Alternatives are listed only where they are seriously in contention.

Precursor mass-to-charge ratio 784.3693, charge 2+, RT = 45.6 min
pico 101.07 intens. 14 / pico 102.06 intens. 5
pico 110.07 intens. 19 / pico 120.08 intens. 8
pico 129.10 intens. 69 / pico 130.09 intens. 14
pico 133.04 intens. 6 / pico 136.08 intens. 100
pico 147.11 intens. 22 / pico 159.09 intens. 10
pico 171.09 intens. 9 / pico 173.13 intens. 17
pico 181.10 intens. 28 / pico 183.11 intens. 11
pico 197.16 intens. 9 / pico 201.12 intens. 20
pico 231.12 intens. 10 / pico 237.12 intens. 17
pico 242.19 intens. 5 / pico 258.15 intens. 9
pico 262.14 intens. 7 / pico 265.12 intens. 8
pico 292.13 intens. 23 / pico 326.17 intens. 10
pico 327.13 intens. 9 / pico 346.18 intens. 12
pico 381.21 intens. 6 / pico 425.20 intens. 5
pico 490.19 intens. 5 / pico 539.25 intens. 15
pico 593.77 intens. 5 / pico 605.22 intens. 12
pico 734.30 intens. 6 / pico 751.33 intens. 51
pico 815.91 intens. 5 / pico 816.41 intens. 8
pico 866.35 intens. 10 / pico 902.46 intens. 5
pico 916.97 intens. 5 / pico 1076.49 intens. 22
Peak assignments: {"y1 +K": 147.11, "y2 +D": 262.14, "y3 +Y": 425.20, "y4 +N": 539.25, "y6 +PD": 751.33, "y7 +D": 866.35, "y9 +PL": 1076.49, "b2 +VT": 201.12, "y1-H2O": 129.10, "y1-NH3": 130.09, "y6-NH3": 734.30, "y10-H2O++": 593.77, "b2-H2O": 183.11, "b3-H2O": 346.18, "a2": 173.13, "TY-CO internal": 237.12, "TY internal": 265.12, "YQ internal": 292.13, "PLD internal": 326.17, "PDN internal": 327.13, "PDNY internal": 490.19, "PDNYD internal": 605.22, "imm. Q": 101.07, "imm. Y": 136.08}
Top hit: VTYQPLDPDNYDK, 99%
Modified residues: none; Error: +2.5 ppm; Matched intensity: 76%; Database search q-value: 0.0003; Neutral mass: 1566.724 Da

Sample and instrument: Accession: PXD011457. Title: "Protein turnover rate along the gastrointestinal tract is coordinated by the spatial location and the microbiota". This sample is of Mus musculus origin. Recorded for this sample: fraction: SAX fraction pH 3. For digestion, trypsin was used. For these spectra the fragmentation method was HCD.